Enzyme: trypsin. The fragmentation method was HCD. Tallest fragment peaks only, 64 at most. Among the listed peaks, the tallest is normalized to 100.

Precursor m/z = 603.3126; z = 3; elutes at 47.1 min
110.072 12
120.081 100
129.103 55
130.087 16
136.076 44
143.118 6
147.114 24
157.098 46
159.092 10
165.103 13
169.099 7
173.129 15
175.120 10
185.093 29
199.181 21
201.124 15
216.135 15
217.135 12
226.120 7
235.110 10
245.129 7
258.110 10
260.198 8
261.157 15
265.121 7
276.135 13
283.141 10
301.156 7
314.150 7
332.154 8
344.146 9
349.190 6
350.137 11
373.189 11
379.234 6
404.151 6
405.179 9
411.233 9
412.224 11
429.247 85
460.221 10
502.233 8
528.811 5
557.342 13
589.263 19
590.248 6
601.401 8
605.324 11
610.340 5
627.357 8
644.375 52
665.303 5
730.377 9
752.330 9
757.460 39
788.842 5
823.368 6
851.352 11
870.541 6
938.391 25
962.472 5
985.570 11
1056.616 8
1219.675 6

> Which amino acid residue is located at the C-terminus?
The residue is lysine (K).

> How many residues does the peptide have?
16 amino acid residues.

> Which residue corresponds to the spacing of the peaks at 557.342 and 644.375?
Peak-to-peak difference 87.033; matches serine (S), residue mass 87.032.

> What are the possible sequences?
  SPFQEYADILSKPANK [0.99]

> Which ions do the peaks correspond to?
y_1 +K = 147.11, y_2 +N = 261.16, y_4 +PA = 429.25, y_5 +K = 557.34, y_6 +S = 644.38, y_7 +L = 757.46, y_7^2 = 379.23, y_8 +I = 870.54, y_9 +D = 985.57, y_10 +A = 1056.62, y_10^2 = 528.81, y_11 +Y = 1219.68, y_11^2 = 610.34, b_2 +SP = 185.09, b_4 +FQ = 460.22, b_5 +E = 589.26, b_6 +Y = 752.33, b_7 +A = 823.37, b_8 +D = 938.39, y_1-18 = 129.10, y_1-17 = 130.09, y_4-17 = 412.22, y_6-17 = 627.36, y_13-17^2 = 730.38, b_3-18 = 314.15, a_2 = 157.10, internal-PA = 169.10, internal-LS-28 = 173.13, internal-LS = 201.12, internal-SK = 216.14, internal-PF-28 = 217.14, internal-YA = 235.11, internal-PF = 245.13, internal-QE = 258.11, internal-FQ = 276.14, internal-PAN = 283.14, internal-YAD = 350.14, internal-PFQ = 373.19, internal-FQE = 405.18, internal-PFQE = 502.23, immonium F = 120.08, immonium Y = 136.08

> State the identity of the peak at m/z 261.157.
That's y_2 at m/z 261.157, in other words the last 2 residues (NK), charge 1+.

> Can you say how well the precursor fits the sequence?
The m/z should be 603.3123 in theory, so the error is +0.4 ppm.

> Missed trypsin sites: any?
There are none.